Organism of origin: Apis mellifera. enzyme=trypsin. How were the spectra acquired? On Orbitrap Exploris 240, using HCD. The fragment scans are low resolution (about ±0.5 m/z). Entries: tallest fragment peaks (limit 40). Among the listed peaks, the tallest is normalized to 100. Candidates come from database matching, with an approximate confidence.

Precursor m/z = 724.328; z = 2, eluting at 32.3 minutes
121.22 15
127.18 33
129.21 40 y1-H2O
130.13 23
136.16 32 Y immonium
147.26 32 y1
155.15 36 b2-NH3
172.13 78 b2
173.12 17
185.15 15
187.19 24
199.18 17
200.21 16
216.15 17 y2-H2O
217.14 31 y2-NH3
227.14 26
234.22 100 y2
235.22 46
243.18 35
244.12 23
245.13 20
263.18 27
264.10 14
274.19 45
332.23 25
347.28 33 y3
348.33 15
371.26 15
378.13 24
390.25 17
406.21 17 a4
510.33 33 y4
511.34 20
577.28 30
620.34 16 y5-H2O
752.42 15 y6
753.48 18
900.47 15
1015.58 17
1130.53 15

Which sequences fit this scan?
GNFDDFNQYISK, probability 99%

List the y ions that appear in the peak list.
y1, y2, y3, y4 and y6.